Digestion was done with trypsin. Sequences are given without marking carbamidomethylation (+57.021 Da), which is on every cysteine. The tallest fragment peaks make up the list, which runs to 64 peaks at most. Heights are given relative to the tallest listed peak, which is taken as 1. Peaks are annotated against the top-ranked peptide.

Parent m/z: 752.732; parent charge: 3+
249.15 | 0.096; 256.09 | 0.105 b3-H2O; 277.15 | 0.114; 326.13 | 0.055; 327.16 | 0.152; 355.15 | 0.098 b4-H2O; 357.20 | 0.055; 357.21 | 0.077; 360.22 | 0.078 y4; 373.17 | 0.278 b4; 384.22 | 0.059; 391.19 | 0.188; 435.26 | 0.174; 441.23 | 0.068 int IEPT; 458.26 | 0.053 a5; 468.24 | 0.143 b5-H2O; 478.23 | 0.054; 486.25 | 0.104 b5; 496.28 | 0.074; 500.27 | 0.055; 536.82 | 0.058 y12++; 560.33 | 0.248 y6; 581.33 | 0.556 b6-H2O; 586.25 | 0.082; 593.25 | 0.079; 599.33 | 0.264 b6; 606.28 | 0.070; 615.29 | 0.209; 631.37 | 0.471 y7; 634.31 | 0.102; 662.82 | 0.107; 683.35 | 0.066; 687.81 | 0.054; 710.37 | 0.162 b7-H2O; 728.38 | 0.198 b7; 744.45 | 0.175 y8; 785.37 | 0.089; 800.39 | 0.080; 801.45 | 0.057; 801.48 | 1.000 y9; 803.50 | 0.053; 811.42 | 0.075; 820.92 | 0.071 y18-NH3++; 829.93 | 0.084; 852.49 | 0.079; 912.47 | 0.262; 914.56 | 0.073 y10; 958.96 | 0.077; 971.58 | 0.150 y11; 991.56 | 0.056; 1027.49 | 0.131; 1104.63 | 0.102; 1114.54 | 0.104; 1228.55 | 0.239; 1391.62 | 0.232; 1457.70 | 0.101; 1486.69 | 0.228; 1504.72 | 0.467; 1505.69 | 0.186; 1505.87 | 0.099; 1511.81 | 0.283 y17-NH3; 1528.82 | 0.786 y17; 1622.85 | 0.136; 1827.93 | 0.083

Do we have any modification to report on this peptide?
The answer is no.

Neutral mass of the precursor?
2255.174 Da = 3 × (m/z − 1.00728).

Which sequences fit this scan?
1. EGSVIIEPTSGNTGIGLASIAAAK (prob. 99%)
Probably co-isolated: LYNSDCGIFLFR [z=2] - b3 391.19, b4 478.23, b5 593.25, y7 912.47, y8 1027.49, y11 1391.62